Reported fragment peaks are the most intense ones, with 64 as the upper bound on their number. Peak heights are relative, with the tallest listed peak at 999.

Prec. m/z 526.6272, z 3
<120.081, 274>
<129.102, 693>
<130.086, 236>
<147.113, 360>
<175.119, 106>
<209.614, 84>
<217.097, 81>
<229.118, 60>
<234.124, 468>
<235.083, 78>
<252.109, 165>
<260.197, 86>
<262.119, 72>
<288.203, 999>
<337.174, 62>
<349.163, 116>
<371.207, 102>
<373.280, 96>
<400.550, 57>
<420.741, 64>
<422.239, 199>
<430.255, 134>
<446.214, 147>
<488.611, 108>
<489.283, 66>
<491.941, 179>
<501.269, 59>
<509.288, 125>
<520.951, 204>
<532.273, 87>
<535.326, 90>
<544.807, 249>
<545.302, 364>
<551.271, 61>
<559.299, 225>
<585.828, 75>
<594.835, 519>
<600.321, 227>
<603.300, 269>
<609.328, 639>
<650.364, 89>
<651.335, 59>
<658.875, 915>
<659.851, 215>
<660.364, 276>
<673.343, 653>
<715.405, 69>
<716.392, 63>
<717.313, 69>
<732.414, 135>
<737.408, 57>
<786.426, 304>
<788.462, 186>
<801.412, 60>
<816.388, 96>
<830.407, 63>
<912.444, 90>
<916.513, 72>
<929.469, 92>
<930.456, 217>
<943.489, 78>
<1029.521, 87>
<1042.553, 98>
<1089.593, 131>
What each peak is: y1 = 147.113; y2 = 260.197; y3 = 373.280; y7^2 = 430.255; y9 = 1089.593; y9^2 = 545.302; y10^2 = 594.835; y11^2 = 658.875; y12^2 = 732.414; y12^3 = 488.611; b2 = 262.119; b4 = 489.283; b10^2 = 603.300; b11^2 = 659.851; b12^2 = 716.392; y1-18 = 129.102; y1-17 = 130.086; y10-18^2 = 585.828; y11-17^2 = 650.364; b7-17 = 816.388; b11-17^2 = 651.335; a2 = 234.124; parent-17^3 = 520.951; imm(F) = 120.081
Ranked matches:
  NFKVTENRTDLLK (0.99)
Molecular formula: C69H116N20O22
Mass error: +1.6 ppm
Intensity explained: 46%
Backbone bonds with an ion: 8 of 12
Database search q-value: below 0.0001
Another precursor seems to contribute: NHPPLNLVEATQKKEDIR (4+), giving y1 = 175.119; b2 = 252.109; y2 = 288.203; b3 = 349.163; b4 = 446.214; y4 = 532.273; b5 = 559.299; y5 = 660.364; b6 = 673.343; b7 = 786.426; y6 = 788.462

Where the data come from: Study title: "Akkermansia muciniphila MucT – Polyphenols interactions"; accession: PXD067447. Sample: Akkermansia muciniphila ATCC BAA-835. Sample conditions: strain: MucT (ATCC BAA-835); material: cells; medium: basal medium; treatment: vehicle control; time: 12 h. The enzyme used for digestion was trypsin. For these measurements the instrument was Orbitrap Exploris 480 and fragmentation was done by HCD.